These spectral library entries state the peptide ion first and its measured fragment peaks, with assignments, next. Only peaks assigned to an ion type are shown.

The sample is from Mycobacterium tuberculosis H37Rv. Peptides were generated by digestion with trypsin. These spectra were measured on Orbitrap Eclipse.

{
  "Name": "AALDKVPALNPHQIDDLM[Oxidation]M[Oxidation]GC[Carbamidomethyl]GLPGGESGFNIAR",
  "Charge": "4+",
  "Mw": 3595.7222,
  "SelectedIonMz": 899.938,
  "mzs": [1104.545, 552.776, 980.507, 906.487, 598.357, 980.006, 1007.492, 850.446, 849.946, 764.405, 654.007, 950.469, 1274.650, 653.672, 677.376, 1190.567, 702.688, 499.286, 1082.534, 1087.527, 371.192, 246.155, 341.145, 580.345, 721.694, 1082.026, 244.128, 175.119, 473.284, 212.103, 1086.536],
  "intensities": [100, 42, 20, 19, 16, 13, 13, 13, 11, 11, 7, 6, 5, 5, 5, 5, 4, 4, 4, 4, 3, 3, 3, 3, 3, 2, 2, 2, 2, 2, 2],
  "label": ["y11+", "y11++", "b18++ isotope", "b17++", "b6+", "b18++", "y10+", "b16++ isotope", "b16++", "y7+", "b18+++ isotope", "y9+", "y13+", "b18+++", "y6+", "b22++", "b19+++", "b5+", "b20++ isotope", "y11-NH3+", "b4+", "y2+", "int PGGE", "b6-H2O+", "b20+++", "b20++", "int DK", "y1+", "y4+", "int NP", "y11-H2O+"]
}
Certainty: almost certain, 99%

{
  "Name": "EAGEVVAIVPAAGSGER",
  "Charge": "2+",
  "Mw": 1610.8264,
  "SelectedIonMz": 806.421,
  "mzs": [744.364, 1027.552, 1126.617, 843.431, 956.515, 1225.681, 187.071, 387.151, 369.141, 486.221, 357.177, 468.210, 286.140, 585.285, 258.108, 656.324, 769.411, 638.316, 157.133, 175.119, 359.155, 458.226, 185.128, 505.238, 567.278, 229.118],
  "intensities": [100, 84, 62, 57, 54, 19, 18, 16, 15, 13, 13, 12, 12, 10, 10, 8, 8, 7, 7, 6, 5, 5, 5, 4, 4, 4],
  "label": ["y8+", "y11+", "y12+", "y9+", "y10+", "y13+", "int GE", "b4+", "b4-H2O+", "b5+", "int AGEV", "b5-H2O+", "int GEV", "b6+", "b3+", "b7+", "b8+", "b7-H2O+", "int AI-CO", "y1+", "a4+", "a5+", "int AI", "y5+", "b6-H2O+", "int EV"]
}
Certainty: almost certain, 99%

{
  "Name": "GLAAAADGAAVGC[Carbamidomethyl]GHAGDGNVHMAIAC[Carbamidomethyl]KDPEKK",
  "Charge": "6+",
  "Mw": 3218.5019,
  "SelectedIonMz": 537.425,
  "mzs": [143.118, 501.305, 784.696, 129.102, 275.208, 171.113, 115.087, 242.150, 244.093, 143.082, 841.398, 110.071, 817.717, 147.113, 631.301, 627.311, 616.326, 1159.620, 714.364, 970.972, 173.056, 355.200, 698.344, 315.131, 1088.588, 645.835, 566.617],
  "intensities": [100, 83, 77, 48, 26, 26, 24, 24, 23, 23, 22, 22, 20, 19, 18, 17, 16, 15, 14, 13, 12, 12, 12, 12, 11, 11, 11],
  "label": ["a2+", "y4+", "y22+++", "y1-H2O+", "y2+", "b2+", "int AA-CO", "b3+", "int ADG", "int AA", "y24+++", "immonium H", "y23+++", "y1+", "b15-H2O++", "b8+", "y5+", "y10+", "y12++", "y18++", "int DG", "int PEK", "b9+", "int AADG", "y9+", "y11++", "y15+++"]
}
Certainty: almost certain, 99%